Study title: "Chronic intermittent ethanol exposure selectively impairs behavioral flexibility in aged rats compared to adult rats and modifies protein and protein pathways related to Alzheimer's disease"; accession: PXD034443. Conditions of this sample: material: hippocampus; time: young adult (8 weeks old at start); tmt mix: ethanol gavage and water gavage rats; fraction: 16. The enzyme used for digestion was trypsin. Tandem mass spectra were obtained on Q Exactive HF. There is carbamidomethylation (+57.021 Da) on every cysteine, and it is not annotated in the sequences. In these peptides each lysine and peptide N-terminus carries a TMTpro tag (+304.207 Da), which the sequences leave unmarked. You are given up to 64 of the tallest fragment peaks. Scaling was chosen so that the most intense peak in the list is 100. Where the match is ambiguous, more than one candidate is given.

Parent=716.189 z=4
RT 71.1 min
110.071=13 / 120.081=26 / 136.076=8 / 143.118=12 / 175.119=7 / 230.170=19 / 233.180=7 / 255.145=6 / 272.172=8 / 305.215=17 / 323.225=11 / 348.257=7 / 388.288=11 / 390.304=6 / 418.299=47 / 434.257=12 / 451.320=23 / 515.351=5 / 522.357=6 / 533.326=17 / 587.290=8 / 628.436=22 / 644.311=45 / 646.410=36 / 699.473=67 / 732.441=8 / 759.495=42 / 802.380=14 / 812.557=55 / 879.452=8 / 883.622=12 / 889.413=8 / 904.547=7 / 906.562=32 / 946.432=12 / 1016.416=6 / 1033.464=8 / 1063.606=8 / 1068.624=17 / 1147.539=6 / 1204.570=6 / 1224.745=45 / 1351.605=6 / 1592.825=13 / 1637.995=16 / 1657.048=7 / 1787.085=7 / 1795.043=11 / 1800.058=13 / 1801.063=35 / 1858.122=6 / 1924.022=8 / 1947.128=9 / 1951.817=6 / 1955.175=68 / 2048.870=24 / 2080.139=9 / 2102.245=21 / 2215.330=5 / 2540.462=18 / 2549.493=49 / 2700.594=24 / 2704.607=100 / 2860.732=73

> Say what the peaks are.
{"y5": 1224.745, "b4": 759.495, "b3": 646.410, "b5": 906.562, "immonium F": 120.081, "y1": 451.320, "b2": 533.326, "intact tag": 305.215, "b9": 1637.995, "b1": 434.257, "y2": 883.622, "PAMK internal": 732.441, "y6": 1657.048}

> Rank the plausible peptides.
EVLLFPAMKPEDKK
Probability correct: 0.99

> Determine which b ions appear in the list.
b1, b2, b3, b4, b5 and b9.

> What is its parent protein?
Lysine--tRNA ligase (Kars1, Q5XIM7), residues 595 to 608.